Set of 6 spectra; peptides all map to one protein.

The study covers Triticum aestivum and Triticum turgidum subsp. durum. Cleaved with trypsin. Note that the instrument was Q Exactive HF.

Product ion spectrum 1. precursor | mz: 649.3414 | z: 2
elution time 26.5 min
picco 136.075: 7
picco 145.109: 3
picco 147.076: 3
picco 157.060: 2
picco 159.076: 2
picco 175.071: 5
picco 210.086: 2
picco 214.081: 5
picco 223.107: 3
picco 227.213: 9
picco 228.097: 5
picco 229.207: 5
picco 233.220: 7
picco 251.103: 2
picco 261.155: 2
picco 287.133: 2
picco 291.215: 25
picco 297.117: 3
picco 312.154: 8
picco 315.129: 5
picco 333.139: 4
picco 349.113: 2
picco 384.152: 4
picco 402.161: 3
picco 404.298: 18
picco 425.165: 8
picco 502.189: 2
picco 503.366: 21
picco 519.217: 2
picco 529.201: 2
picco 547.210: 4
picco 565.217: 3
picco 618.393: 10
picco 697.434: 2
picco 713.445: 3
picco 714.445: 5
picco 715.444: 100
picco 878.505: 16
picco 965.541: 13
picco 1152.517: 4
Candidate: SSGTSYPDVLK[+144.1021]
Reliability: almost certain, 99%
Peak labels: 715.44: y5; 291.22: y1; 503.37: y3; 404.30: y2; 878.51: y6; 965.54: y7; 618.39: y4; 312.15: internal PDV; 136.08: imm(Y); 214.08: b3-H2O; 315.13: b4-H2O; 175.07: b2; 333.14: b4; 402.16: b5-H2O; 147.08: a2; 145.11: intact tag; 223.11: internal SY-CO; 159.08: internal GT; 157.06: b2-H2O; 251.10: internal SY; 697.43: y5-H2O

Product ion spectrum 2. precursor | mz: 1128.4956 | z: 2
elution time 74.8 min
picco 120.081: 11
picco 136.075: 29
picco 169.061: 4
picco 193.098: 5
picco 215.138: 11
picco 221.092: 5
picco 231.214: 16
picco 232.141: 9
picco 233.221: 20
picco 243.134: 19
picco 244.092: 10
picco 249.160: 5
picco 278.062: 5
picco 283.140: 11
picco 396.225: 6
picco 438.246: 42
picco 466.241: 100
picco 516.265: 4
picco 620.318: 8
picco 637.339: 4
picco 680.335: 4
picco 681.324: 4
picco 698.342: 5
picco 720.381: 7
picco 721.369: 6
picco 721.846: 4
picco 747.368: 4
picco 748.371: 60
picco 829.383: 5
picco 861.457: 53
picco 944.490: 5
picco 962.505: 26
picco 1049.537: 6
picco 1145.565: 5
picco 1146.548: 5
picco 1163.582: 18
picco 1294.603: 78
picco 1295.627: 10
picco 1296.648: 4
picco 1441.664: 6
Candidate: [+144.1021]-SAYPGQITSNMFC[+45.9877]AGYLEGG
Reliability: almost certain, 99%
Peak labels: 466.24: b3; 748.37: b6; 861.46: b7; 438.25: a3; 136.08: imm(Y); 962.51: b8; 243.13: internal LE; 1163.58: b10; 215.14: internal IT; 120.08: imm(F); 283.14: internal PGQ; 244.09: y3-H2O; 232.14: b1; 620.32: b5; 720.38: a6; 396.23: internal PGQI; 1049.54: b9; 278.06: internal C[+45.9877]AG; 221.09: internal GY; 1145.57: b10-H2O; 193.10: internal GY-CO; 1146.55: b10-NH3; 944.49: b8-H2O

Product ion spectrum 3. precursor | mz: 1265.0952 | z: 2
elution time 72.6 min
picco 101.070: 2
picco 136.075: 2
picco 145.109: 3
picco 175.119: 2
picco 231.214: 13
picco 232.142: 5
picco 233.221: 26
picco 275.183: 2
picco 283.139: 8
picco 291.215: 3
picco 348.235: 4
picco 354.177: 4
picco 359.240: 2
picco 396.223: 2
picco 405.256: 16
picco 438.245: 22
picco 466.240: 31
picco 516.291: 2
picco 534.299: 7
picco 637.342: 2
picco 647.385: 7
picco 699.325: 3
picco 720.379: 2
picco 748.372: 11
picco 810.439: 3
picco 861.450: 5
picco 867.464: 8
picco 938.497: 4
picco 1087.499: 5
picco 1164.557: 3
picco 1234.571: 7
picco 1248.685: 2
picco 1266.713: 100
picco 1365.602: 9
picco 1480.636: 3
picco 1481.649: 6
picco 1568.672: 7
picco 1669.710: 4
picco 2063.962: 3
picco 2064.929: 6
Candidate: [+144.1021]-SAYPGQITSN[+0.9840]MFC[+45.9877]AGYLEGGK[+144.1021]
Reliability: highly likely, 90%
Lower-ranked matches: [+144.1021]-SAYPGQITSNMFC[+45.9877]AGYLEGGK[+144.1021] picked at isotope +1 (less likely, 5%)
Peak labels under the best match: 466.24: b3; 438.25: a3; 405.26: y3; 748.37: b6; 1365.60: y11; 283.14: internal PGQ; 867.46: y7; 647.39: y5; 534.30: y4; 1234.57: y10; 232.14: b1; 861.45: b7; 1087.50: y9; 348.24: y2; 938.50: y8; 145.11: intact tag; 1164.56: b10; 810.44: y6; 2063.96: y18; 1480.64: y12; 291.22: y1; 516.29: y4-H2O; 720.38: a6; 275.18: a2; 136.08: imm(Y); 396.22: internal PGQI; 101.07: imm(Q)

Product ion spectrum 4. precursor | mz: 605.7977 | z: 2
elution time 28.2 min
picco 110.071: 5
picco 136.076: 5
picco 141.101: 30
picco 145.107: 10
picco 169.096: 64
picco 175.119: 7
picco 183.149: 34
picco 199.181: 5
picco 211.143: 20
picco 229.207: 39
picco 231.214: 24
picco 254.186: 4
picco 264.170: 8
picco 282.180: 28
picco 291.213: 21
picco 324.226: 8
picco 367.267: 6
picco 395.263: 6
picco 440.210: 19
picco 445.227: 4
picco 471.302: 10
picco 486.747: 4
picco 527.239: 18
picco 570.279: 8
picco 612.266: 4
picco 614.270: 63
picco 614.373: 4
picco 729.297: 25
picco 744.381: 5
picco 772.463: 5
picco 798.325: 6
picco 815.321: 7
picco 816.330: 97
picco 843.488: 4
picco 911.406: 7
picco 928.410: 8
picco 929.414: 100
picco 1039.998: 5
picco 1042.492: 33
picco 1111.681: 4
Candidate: APILSDSSC[+45.9877]K[+144.1021]
Reliability: almost certain, 99%
Peak labels: 929.41: y7; 816.33: y6; 169.10: b2; 614.27: y4; 183.15: internal PI-CO; 1042.49: y8; 141.10: a2; 282.18: b3; 729.30: y5; 291.21: y1; 211.14: internal PI; 440.21: y2; 527.24: y3; 145.11: intact tag; 570.28: y9 2+; 324.23: internal PIL; 264.17: b3-H2O; 911.41: y7-H2O; 367.27: a4; 395.26: b4; 798.33: y6-H2O; 254.19: a3

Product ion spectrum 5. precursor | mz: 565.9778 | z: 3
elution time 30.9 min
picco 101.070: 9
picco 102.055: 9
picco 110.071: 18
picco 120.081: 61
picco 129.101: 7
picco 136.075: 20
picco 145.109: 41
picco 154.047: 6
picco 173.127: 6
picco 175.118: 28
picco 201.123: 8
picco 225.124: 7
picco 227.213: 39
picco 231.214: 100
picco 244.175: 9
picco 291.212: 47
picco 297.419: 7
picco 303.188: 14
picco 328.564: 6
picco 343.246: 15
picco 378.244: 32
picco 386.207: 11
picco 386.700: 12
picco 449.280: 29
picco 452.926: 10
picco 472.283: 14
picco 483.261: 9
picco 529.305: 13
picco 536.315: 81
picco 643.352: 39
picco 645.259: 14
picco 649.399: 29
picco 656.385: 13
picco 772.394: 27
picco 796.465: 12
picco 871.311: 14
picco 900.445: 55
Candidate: [+144.1021]-VVEGNEQFISASK[+144.1021]
Reliability: almost certain, 99%
Peak labels: 536.32: y4; 120.08: imm(F); 900.45: b7; 291.21: y1; 145.11: intact tag; 643.35: b5; 378.24: y2; 449.28: y3; 649.40: y5; 772.39: b6; 343.25: b2; 472.28: b3; 529.31: b4; 796.47: y6; 101.07: imm(Q); 244.18: b1; 102.06: imm(E); 201.12: internal IS; 173.13: internal IS-CO

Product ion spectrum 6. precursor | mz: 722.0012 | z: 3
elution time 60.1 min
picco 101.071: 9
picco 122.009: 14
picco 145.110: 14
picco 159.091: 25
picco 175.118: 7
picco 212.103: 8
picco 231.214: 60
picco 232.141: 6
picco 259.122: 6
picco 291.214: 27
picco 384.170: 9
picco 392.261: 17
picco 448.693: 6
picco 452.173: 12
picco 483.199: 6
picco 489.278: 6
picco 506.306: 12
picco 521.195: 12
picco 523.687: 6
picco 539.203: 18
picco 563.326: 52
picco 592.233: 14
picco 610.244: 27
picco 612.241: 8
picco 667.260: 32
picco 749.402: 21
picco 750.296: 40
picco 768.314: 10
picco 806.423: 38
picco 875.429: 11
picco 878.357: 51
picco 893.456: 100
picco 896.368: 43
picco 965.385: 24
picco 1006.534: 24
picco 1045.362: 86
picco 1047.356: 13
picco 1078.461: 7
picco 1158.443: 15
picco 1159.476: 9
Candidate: [+144.1021]-SC[+45.9877]ASAGTQC[+45.9877]LISGWGNTK[+144.1021]
Reliability: almost certain, 99%
Peak labels: 893.46: y7; 1045.36: b9; 563.33: y4; 878.36: b8-H2O; 896.37: b8; 750.30: b7-H2O; 806.42: y6; 667.26: b6; 610.24: b5; 291.21: y1; 159.09: imm(W); 1006.53: y8; 749.40: y5; 539.20: b4; 392.26: y2; 1158.44: b10; 145.11: intact tag; 592.23: b5-H2O; 452.17: b3; 521.20: b4-H2O; 506.31: y3; 768.31: b7; 101.07: imm(Q); 489.28: y3-NH3; 232.14: b1

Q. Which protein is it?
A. Serine protease 1 (PRSS1, P00760, Bos taurus).

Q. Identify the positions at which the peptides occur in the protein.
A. VVEGNEQFISASK (80-92), SCASAGTQCLISGWGNTK (131-148), SSGTSYPDVLK (149-159), APILSDSSCK (163-172), SAYPGQITSNMFCAGYLEGG (173-192), SAYPGQITSNMFCAGYLEGGK (173-193).

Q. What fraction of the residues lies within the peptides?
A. 73 of 246 residues covered (30%).